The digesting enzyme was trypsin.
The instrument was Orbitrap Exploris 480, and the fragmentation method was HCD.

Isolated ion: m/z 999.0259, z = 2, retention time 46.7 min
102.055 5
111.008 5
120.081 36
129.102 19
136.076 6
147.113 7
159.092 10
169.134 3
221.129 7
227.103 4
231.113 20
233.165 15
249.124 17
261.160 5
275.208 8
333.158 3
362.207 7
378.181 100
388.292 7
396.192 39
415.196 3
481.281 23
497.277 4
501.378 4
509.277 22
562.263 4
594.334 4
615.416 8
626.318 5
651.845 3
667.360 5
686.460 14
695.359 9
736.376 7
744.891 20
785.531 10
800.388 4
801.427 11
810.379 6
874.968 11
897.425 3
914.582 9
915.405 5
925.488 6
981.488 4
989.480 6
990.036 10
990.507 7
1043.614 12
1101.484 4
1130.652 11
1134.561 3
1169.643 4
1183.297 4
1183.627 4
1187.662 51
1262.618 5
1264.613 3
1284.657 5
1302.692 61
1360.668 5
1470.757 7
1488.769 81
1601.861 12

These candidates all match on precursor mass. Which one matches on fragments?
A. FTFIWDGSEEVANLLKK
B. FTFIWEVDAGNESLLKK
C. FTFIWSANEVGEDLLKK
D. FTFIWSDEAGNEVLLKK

Result: A, FTFIWDGSEEVANLLKK. The b and y ions that match come to 25 for A, 16 for B, 16 for C and 17 for D.

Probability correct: 99%
Fragment assignments: immonium E 102.055, immonium F 120.081, y1-H2O 129.102, y1 147.113, immonium W 159.092, a2 221.129, b2-H2O 231.113, internal FI-CO 233.165, b2 249.124, internal FI 261.160, y2 275.208, internal TFI 362.207, b3-H2O 378.181, y3 388.292, b3 396.192, internal IWD 415.196, a4 481.281, y4 501.378, b4 509.277, internal FIWD 562.263, y11++ 594.334, y5 615.416, y12++ 651.845, a5 667.360, y6 686.460, b5 695.359, y13-NH3++ 736.376, y13++ 744.891, y7 785.531, y14++ 801.427, b6 810.379, y15++ 874.968, y8 914.582, y16++ 925.488, precursor-H2O++ 990.036, precursor-NH3++ 990.507, y9 1043.614, y10 1130.652, y11-H2O 1169.643, y11 1187.662, y12-H2O 1284.657, y12 1302.692, y13-H2O 1470.757, y13 1488.769, y14 1601.861